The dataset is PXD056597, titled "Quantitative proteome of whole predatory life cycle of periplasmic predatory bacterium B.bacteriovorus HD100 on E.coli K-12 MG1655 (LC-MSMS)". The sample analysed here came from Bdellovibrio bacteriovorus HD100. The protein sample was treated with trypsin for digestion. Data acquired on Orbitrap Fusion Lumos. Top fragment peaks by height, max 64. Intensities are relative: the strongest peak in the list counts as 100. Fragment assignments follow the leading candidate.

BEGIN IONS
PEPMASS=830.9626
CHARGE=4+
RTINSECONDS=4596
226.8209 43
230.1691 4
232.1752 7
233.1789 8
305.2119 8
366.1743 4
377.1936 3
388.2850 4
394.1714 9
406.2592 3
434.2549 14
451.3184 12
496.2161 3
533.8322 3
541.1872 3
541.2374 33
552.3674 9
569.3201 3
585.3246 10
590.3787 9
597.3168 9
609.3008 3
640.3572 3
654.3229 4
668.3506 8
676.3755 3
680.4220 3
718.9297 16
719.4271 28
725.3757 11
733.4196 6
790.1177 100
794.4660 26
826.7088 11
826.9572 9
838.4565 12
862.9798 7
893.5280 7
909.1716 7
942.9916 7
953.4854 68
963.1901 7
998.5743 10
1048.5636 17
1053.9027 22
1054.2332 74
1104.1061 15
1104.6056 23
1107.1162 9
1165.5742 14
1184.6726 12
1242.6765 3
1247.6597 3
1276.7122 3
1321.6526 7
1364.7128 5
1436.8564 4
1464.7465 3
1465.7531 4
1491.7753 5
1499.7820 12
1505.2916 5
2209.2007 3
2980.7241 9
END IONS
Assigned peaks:
ion	m/z
y1 +K[TMTpro]	451.3184
y6^2	533.8322
y7^2 +I	590.3787
y9 +QE	1436.8564
y9^2	718.9297
y11^2 +TD	826.9572
y13^3 +K[TMTpro]A	719.4271
y15^2 +PD	1184.6726
y15^3	790.1177
y20^3	963.1901
b1 +[TMTpro]-E	434.2549
b2 +Y	597.3168
b3 +A	668.3506
b4 +G	725.3757
b5 +I	838.4565
b6 +D	953.4854
b8 +PD	1165.5742
b12^2	942.9916
a1	406.2592
a2	569.3201
a3	640.3572
parent-17^4	826.7088
intact tag	305.2119
Candidate: [TMTpro]-EYAGIDPDK[TMTpro]ATDQEIFQAIRK[TMTpro]
Confidence in the match: 99%
Modifications: a TMTpro tag on the N-terminus, a TMTpro tag on K9 and a TMTpro tag on K21
Mass error: -0.6 ppm
Bonds covered: 12 of 20
Protein: Lysine--tRNA ligase (lysS, Q6MKP9)
Protein positions: 337-357
Taxon: Bdellovibrio bacteriovorus
Order not shown by the fragments: P7-D8, K9-A10, T11-D12, Q13-E14, F16-R20